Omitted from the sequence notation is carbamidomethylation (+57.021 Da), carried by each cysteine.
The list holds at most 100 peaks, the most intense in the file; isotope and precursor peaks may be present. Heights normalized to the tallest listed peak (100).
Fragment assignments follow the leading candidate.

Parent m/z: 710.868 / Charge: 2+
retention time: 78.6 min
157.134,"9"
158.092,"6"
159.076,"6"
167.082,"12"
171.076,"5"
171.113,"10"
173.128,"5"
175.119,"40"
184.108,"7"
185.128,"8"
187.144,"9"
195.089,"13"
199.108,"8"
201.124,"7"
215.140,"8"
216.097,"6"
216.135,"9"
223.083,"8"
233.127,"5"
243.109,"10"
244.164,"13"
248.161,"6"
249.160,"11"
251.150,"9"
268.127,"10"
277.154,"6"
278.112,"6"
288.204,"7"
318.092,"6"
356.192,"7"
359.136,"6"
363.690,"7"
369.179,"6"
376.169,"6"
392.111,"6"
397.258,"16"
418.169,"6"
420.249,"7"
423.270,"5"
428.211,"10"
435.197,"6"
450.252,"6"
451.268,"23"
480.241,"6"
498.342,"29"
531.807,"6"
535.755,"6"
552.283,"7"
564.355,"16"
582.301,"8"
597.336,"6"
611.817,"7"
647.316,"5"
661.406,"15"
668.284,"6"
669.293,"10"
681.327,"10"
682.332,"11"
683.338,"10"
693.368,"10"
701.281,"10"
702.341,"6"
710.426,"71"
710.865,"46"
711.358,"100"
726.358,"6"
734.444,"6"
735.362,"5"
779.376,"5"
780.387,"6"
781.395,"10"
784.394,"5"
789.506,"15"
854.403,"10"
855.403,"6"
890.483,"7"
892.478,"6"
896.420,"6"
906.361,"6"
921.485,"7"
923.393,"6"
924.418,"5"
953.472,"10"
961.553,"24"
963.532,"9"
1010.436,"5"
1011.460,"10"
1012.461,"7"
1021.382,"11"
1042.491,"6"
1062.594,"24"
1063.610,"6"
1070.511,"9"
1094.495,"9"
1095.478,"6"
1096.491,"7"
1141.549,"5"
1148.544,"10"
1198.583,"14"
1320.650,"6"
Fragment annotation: y1 175.119; y2 288.204; y4 498.342; y5 661.406; y6 789.506; y8 961.553; y9 1062.594; y9^2 531.807; y10^2 611.817; b2 199.108; b3 359.136; b8 923.393; y1-NH3 158.092; b8-NH3 906.361; a2 171.113; parent^2 710.865
Possible sequences:
  (+27.99)-GLCTGDKYPILR | 0.85
  something unlisted | 0.15
Modified residues: formylation on the N-terminus; Intensity explained: 24%; Bonds covered: 8 of 11; Stretches of unproven order: G1-L2, G5-D6, P9-I10

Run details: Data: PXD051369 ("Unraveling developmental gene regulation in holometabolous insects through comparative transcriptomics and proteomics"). Source organism: Bombyx mori. Sample conditions: material: whole animal; time: pupa, day 3 post-pupation; stage: pupa. Peptides were generated by digestion with trypsin. Instrument: Orbitrap Exploris 480, HCD.